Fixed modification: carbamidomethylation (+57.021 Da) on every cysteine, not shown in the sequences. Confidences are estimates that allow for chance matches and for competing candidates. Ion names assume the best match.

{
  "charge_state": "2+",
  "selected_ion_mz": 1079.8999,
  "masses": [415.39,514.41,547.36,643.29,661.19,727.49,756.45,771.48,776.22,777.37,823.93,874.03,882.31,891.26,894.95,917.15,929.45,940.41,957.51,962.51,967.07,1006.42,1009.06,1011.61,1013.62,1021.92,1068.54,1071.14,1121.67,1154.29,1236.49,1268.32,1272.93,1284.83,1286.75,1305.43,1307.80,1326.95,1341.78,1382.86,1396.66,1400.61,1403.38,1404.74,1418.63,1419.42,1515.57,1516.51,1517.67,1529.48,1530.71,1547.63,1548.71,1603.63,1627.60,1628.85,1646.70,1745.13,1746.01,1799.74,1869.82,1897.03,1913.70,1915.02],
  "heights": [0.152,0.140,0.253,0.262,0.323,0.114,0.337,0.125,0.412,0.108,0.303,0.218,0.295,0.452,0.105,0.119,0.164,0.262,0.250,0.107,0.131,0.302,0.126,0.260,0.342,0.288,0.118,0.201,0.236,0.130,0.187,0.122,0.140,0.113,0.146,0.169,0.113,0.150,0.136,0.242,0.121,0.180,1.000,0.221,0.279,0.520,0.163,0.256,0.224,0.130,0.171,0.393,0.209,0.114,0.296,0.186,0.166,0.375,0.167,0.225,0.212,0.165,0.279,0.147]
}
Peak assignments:
415.39  b(4)
514.41  b(5)
547.36  y(5)
643.29  b(6)
661.19  y(6)
756.45  b(7)
776.22  y(7)
777.37  y(7) isotope
891.26  y(8)
940.41  b(9)-H3PO4
1006.42  y(9)
1071.14  parent-H2O 2+
1236.49  y(11)
1268.32  b(11)
1305.43  y(12)-H3PO4
1400.61  b(13)-H3PO4
1403.38  y(12)
1418.63  y(13)-H3PO4
1516.51  y(13)
1517.67  y(13) isotope
1547.63  y(14)-H3PO4
1548.71  y(14)-H3PO4 isotope
1627.60  y(14)-H2O
1646.70  y(15)-H3PO4
1913.70  b(17)
Peptide: GEEVVEIS(+79.97)DDDDDNGEDAR
Estimated probability: 0.99
Molecular formula: C80H124N23O45P
Calculated monoisotopic mass: 2157.7859 Da
Mass error: -0.3 ppm
Bond coverage: 11 of 18
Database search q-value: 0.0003
Precursor neutral mass: 2157.785 Da
Residues whose order the peaks leave open: G1-V4, G15-D17, A18-R19

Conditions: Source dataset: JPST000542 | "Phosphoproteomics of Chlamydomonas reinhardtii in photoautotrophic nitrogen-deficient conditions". Sample details: organism: Chlamydomonas reinhardtii; material: cells; genotype: tar1-1 mutant; medium: photoautotrophic, nitrogen-deficient, air with 5% CO2. Enzyme used for proteolysis: trypsin. Run on LTQ Orbitrap. Expect fragment mass errors of up to 0.5 m/z.